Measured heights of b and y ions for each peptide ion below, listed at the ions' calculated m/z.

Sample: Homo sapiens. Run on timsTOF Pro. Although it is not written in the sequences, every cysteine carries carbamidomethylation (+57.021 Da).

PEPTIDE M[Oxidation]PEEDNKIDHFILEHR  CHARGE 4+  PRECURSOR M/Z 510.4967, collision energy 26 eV
(245.095,30) b2
(277.656,23) y4 2+
(312.178,23) y2
(407.732,34) y6 2+
(441.220,23) y3
(476.262,27) y7 2+
(503.181,5) b4
(533.775,49) y8 2+
(544.732,25) b9 2+
(554.305,100) y4
(590.317,43) y9 2+
(613.261,32) b10 2+
(618.208,25) b5
(654.365,12) y10 2+
(667.389,36) y5
(686.796,40) b11 2+
(711.386,19) y11 2+
(732.250,30) b6
(768.900,10) y12 2+
(814.457,28) y6
(833.421,14) y13 2+
(860.345,18) b7
(897.942,15) y14 2+
(951.516,22) y7
(1066.543,20) y8
(1088.456,5) b9
(1179.627,28) y9

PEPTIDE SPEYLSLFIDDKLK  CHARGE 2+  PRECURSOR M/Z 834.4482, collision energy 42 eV
(260.197,20) y2
(314.135,100) b3
(388.292,52) y3
(477.198,50) b4
(503.319,38) y4
(590.282,26) b5
(618.346,11) y5
(677.314,20) b6
(731.430,38) y6
(790.398,17) b7
(878.498,19) y7
(937.467,22) b8
(991.582,25) y8
(1078.614,32) y9
(1191.698,24) y10
(1354.762,25) y11
(1483.804,5) y12
(1521.784,5) b13

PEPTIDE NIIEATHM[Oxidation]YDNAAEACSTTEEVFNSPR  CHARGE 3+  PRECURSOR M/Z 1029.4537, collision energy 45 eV
(272.172,38) y2
(341.218,33) b3
(359.204,70) y3
(470.261,25) b4
(473.247,59) y4
(541.298,12) b5
(620.315,85) y5
(642.346,17) b6
(659.790,100) b11 2+
(695.309,74) b12 2+
(713.817,44) y12 2+
(719.383,29) y6
(730.827,47) b13 2+
(779.405,39) b7
(795.349,38) b14 2+
(830.867,38) b15 2+
(848.426,71) y7
(910.883,33) b16 2+
(941.915,40) y17 2+
(954.399,33) b17 2+
(977.469,36) y8
(1078.516,12) y9
(1089.503,23) b9
(1119.968,28) b20 2+
(1179.564,12) y10
(1204.530,41) b10
(1266.596,15) y11
(1318.573,13) b11
(1364.579,19) b24 2+
(1389.610,7) b12
(1426.627,12) y12
(1460.647,12) b13
(1497.664,7) y13
(1589.690,18) b14

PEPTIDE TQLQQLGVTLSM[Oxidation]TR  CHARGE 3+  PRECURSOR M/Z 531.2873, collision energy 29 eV
(343.198,77) b3
(362.687,88) y6 2+
(423.202,73) y3
(471.256,57) b4
(510.234,52) y4
(561.303,61) y10 2+
(599.315,59) b5
(623.318,63) y5
(712.399,61) b6
(724.366,100) y6
(769.420,75) b7
(823.434,48) y7
(868.489,86) b8
(880.456,52) y8
(993.540,22) y9
(1121.598,60) y10

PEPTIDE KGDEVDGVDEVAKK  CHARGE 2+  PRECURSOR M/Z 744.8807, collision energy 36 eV
(275.208,91) y2
(301.151,38) b3
(346.245,65) y3
(430.193,53) b4
(445.313,49) y4
(529.262,43) b5
(574.356,25) y5
(644.289,81) b6
(689.383,31) y6
(701.310,39) b7
(788.451,42) y7
(800.378,18) b8
(845.473,100) y8
(915.405,38) b9
(960.500,94) y9
(1044.448,53) b10
(1059.568,19) y10
(1143.516,36) b11
(1188.611,26) y11
(1214.554,42) b12
(1342.649,25) b13
(1360.659,35) y13

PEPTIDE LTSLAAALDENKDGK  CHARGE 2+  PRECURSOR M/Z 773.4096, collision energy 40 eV
(302.171,99) b3
(319.161,89) y3
(415.255,51) b4
(447.256,12) y4
(486.292,57) b5
(557.329,11) b6
(561.299,51) y5
(628.366,62) b7
(690.342,51) y6
(805.369,74) y7
(856.477,37) b9
(918.453,47) y8
(989.490,100) y9
(1060.527,97) y10
(1131.564,24) y11
(1244.648,73) y12
(1331.680,57) y13